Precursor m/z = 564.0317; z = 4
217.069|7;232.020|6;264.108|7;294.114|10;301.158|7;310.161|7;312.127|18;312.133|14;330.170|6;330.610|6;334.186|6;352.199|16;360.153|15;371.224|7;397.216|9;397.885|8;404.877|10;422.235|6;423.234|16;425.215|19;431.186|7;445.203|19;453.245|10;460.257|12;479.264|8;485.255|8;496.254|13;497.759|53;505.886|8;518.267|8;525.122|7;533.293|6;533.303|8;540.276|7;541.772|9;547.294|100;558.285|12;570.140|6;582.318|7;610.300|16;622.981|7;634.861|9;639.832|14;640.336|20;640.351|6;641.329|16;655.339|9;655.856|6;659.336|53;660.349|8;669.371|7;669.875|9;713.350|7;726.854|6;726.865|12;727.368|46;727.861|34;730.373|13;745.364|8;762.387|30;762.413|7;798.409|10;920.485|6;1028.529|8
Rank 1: SSHIANVERVPFDAATLHTST
How sure: 0.90
Not ruled out: none
Modifications: none; Elemental formula: C97H153N29O33; Explained intensity: 55%; Backbone bonds with an ion: 11 of 20; Neutral mass: 2252.098 Da
Identified fragments: y4 = 445.203, y5 = 558.285, y6 = 659.336, y6++ = 330.170, y7 = 730.373, b3 = 312.127, b4 = 425.215, b5 = 496.254, b6 = 610.300, b9++ = 497.759, b10++ = 547.294, b13++ = 726.865, b14++ = 762.387, y5-H2O = 540.276, y6-H2O = 641.329, b3-H2O = 294.114, b12-H2O++ = 660.349, a4 = 397.216, internal-TLH-H2O = 334.186, internal-TLH = 352.199, internal-PFD = 360.153, internal-ATLH = 423.234, internal-TLHT = 453.245

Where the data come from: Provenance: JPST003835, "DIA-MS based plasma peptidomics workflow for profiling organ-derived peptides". The sample derives from Mus musculus. No digest: the peptides were measured without adding a protease. Run on timsTOF HT.